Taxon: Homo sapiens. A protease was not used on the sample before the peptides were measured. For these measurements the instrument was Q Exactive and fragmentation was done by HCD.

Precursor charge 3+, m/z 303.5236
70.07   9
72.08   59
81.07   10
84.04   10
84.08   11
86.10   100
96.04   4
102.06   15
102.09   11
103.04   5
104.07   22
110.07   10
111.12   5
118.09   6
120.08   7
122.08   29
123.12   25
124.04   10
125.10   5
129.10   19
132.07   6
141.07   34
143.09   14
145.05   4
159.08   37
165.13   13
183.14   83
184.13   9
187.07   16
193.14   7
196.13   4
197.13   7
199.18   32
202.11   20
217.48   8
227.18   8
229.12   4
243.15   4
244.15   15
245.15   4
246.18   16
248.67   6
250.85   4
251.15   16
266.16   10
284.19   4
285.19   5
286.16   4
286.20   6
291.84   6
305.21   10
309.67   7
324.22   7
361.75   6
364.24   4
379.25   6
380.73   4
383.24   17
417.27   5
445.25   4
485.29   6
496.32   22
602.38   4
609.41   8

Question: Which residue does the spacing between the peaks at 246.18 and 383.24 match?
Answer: A residue mass of 137.06, that of histidine (H), matches the observed gap of 137.06.

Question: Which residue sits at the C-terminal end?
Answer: Valine (V).

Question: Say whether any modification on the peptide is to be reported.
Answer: No, none.

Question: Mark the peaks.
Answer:
mz,ion
72.08,imm(V)
84.04,imm(E-H2O)
84.08,imm(K-NH3)
86.10,imm(L/I)
102.06,imm(E)
110.07,imm(H)
118.09,y1
159.08,a2
187.07,b2
246.18,y2
248.67,y4²⁺
305.21,y5²⁺
361.75,y6²⁺
364.24,int ILH
379.25,int LHK
383.24,y3
417.27,y7-H2O²⁺
496.32,y4
609.41,y5

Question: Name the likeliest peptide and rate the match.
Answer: GELILHKV [near certain]

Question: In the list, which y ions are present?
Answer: y1, y2, y3, y4, y5 and y6.

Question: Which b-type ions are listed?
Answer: b2.

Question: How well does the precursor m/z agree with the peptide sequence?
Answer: theoretical_mz=303.5236; error=-0.1 ppm.